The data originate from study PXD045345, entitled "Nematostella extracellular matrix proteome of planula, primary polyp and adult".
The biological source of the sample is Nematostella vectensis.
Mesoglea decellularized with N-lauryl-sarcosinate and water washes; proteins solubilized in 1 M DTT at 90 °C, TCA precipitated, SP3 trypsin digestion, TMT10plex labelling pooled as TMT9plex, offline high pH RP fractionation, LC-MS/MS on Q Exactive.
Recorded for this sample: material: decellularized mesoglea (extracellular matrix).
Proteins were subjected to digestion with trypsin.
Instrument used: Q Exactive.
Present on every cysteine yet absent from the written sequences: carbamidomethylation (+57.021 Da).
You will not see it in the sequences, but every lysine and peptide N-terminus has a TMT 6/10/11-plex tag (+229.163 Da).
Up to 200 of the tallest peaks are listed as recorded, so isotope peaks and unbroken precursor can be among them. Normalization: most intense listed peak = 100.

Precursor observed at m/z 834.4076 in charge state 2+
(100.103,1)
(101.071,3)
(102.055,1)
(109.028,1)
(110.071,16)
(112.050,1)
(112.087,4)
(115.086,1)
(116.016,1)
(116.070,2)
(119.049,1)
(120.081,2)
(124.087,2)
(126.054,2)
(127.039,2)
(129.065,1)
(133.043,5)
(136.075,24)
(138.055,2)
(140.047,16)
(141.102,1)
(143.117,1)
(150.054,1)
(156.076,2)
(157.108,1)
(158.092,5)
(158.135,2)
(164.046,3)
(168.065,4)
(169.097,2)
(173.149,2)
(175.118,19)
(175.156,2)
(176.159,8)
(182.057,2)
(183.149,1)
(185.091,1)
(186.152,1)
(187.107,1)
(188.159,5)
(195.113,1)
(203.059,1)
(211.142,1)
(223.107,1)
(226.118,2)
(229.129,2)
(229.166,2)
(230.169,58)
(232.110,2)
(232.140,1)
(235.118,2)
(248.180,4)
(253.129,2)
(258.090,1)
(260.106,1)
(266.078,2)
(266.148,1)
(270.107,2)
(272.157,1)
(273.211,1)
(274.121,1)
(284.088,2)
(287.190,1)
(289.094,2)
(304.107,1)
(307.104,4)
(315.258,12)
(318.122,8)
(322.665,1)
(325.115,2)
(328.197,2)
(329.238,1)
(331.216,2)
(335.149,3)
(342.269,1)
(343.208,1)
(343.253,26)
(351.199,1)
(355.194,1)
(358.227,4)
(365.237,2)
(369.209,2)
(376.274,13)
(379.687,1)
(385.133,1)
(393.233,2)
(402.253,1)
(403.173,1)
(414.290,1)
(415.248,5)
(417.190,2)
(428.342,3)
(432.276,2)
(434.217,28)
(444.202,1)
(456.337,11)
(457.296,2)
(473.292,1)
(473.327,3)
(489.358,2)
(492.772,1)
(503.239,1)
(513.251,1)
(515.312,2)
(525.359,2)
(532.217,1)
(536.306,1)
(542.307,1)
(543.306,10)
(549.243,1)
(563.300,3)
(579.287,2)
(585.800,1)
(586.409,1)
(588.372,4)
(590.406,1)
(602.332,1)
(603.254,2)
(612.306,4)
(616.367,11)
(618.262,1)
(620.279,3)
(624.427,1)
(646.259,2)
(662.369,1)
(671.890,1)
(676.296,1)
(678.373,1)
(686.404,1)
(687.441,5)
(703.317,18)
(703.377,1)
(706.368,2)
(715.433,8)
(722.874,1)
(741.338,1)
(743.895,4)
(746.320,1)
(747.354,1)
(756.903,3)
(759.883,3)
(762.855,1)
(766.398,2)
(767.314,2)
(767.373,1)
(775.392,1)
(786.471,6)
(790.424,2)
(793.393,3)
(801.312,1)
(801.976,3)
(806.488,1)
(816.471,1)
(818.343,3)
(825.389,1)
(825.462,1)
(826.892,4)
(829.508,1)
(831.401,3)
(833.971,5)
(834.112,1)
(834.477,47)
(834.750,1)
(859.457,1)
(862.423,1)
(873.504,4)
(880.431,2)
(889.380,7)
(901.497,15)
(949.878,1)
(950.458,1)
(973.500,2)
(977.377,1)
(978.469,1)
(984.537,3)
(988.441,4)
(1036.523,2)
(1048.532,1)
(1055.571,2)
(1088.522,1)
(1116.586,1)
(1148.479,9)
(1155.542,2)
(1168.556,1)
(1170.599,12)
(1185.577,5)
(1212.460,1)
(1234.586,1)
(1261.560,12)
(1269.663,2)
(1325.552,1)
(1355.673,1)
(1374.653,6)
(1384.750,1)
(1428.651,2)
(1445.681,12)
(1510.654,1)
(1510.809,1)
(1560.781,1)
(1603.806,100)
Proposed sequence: LLCVADM(+15.99)ADVCR
Match probability: 0.99
Other possibilities: none
PTMs: oxidation on M7 | Calculated mass: 1666.8044 Da | Explained intensity: 38% | Bond coverage: 11 of 11 | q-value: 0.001 | Observed mass: 1666.801 Da | Residues whose order the peaks leave open: none
What each peak is: y1+ 175.118, y2+ 335.149, y3+ 434.217, y4+ 549.243, y5+ 620.279, y6+ 767.314, y11+ 1325.552, b1+ 343.253, b2+ 456.337, b3+ 616.367, b4+ 715.433, b5+ 786.471, b6+ 901.497, b7+ 1048.532, b9+ 1234.586, y1-H2O+ 157.108, y1-NH3+ 158.092, y2-NH3+ 318.122, y3-NH3+ 417.190, y4-NH3+ 532.217, y5-NH3+ 603.254, y6-CH4SO+ 703.317, y7-CH4SO+ 818.343, y8-CH4SO+ 889.380, y10-CH4SO+ 1148.479, y11-CH4SO+ 1261.560, b7-CH4SO+ 984.537, b8-CH4SO+ 1055.571, b9-CH4SO+ 1170.599, b10-CH4SO+ 1269.663, a1+ 315.258, a2+ 428.342, a3+ 588.372, a4+ 687.441, a6+ 873.504, immonium R-NH3 112.087, immonium C(cam) 133.043, intact tag 230.169